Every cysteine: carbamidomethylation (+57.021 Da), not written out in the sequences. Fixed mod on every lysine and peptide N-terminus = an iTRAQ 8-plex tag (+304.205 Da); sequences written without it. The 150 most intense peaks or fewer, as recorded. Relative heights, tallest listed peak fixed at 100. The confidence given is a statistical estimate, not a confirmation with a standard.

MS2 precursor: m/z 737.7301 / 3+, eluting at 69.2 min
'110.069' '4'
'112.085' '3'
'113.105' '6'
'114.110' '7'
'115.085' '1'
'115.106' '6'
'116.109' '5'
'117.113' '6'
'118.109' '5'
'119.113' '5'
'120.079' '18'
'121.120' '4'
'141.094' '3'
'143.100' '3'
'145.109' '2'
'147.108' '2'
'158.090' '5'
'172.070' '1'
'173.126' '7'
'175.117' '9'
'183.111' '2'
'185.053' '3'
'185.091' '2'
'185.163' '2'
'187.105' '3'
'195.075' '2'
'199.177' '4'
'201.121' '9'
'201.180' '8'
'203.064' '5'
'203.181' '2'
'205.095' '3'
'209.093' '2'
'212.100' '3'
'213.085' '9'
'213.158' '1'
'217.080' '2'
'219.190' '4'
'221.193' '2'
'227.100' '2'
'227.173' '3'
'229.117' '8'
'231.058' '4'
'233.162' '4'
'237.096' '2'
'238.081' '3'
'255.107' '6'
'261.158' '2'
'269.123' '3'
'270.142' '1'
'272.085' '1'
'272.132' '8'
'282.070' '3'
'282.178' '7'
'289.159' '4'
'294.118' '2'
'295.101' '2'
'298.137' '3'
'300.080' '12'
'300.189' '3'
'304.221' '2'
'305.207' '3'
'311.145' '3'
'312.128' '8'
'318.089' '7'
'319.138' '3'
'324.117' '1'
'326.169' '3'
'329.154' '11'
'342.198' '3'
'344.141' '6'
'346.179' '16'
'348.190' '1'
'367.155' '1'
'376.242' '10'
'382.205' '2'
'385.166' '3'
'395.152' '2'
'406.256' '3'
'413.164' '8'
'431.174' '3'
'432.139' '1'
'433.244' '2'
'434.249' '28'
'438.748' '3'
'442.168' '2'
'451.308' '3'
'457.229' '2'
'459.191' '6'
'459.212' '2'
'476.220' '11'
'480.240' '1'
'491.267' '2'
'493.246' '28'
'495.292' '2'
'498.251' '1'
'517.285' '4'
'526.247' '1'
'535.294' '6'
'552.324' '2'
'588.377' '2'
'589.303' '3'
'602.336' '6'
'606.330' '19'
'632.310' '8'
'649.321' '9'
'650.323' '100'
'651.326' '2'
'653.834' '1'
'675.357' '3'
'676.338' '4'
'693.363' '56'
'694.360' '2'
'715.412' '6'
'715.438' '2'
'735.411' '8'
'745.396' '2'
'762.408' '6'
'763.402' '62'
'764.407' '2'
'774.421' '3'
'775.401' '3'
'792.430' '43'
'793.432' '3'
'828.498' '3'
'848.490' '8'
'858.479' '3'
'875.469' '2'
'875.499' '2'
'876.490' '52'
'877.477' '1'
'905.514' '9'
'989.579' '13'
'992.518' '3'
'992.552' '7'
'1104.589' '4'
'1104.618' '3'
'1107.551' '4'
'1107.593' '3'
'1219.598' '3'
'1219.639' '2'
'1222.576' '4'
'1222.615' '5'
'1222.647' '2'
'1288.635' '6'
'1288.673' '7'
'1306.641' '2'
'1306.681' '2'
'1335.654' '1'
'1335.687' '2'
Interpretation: ETDLLLDDSLVSLFGNR
Estimated probability: 99%
Lower-ranked matches: none close
Chemical formula: C90[13C]7H159N24[15N]O33
Monoisotopic mass: 2210.1737 Da
Mass error: -2.4 ppm
Explained intensity: 74%
Bonds covered: 16 of 16
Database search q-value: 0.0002
Fragment annotation:
| m/z | ion |
|---|---|
| 175.12 | y1 |
| 289.16 | y2 |
| 346.18 | y3 |
| 493.25 | y4 |
| 606.33 | y5 |
| 693.36 | y6 |
| 792.43 | y7 |
| 905.51 | y8 |
| 992.55 | y9 |
| 1107.59 | y10 |
| 1222.62 | y11 |
| 1335.69 | y12 |
| 434.25 | b1 |
| 535.29 | b2 |
| 650.32 | b3 |
| 763.40 | b4 |
| 876.49 | b5 |
| 989.58 | b6 |
| 1104.62 | b7 |
| 1219.64 | b8 |
| 1306.68 | b9 |
| 158.09 | y1-NH3 |
| 272.13 | y2-NH3 |
| 329.15 | y3-NH3 |
| 476.22 | y4-NH3 |
| 589.30 | y5-NH3 |
| 675.36 | y6-H2O |
| 676.34 | y6-NH3 |
| 774.42 | y7-H2O |
| 775.40 | y7-NH3 |
| 517.29 | b2-H2O |
| 632.31 | b3-H2O |
| 745.40 | b4-H2O |
| 858.48 | b5-H2O |
| 1288.67 | b9-H2O |
| 406.26 | a1 |
| 735.41 | a4 |
| 172.07 | int(GN) |
| 173.13 | int(SL-CO) |
| 183.11 | int(SL-H2O) |
| 185.05 | int(DS-H2O) |
| 185.16 | int(LV-CO) |
| 187.11 | int(VS) |
| 199.18 | int(LL-CO) |
| 201.12 | int(SL) |
| 203.06 | int(DS) |
| 205.10 | int(FG) |
| 213.16 | int(LV) |
| 217.08 | int(TD) |
| 227.17 | int(LL) |
| 229.12 | int(DL) |
| 231.06 | int(DD) |
| 233.16 | int(LF-CO) |
| 261.16 | int(LF) |
| 282.18 | int(SLV-H2O) |
| 300.08 | int(DDS-H2O) |
| 300.19 | int(SLV) |
| 318.09 | int(DDS) |
| 319.14 | int(FGN) |
| 342.20 | int(DLL) |
| 344.14 | int(LDD) |
| 348.19 | int(SLF) |
| 431.17 | int(LDDS) |
| 457.23 | int(LLDD) |
| 112.09 | immonium R-NH3 |
| 113.11 | reporter |
| 114.11 | reporter |
| 115.11 | reporter |
| 116.11 | reporter |
| 117.11 | reporter |
| 118.11 | reporter |
| 119.11 | reporter |
| 121.12 | reporter |
| 651.33 | b3 iso1 |
| 764.41 | b4 iso1 |
| 793.43 | y7 iso1 |

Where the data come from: The biological material was derived from Rattus norvegicus. Recorded for this sample: strain: Sprague-Dawley; material: whole brain tissue; time: 24 h after surgery; mixed groups: cecal ligation and puncture sepsis and sham surgery. Proteolysis: trypsin. Source instrument: TripleTOF 5600.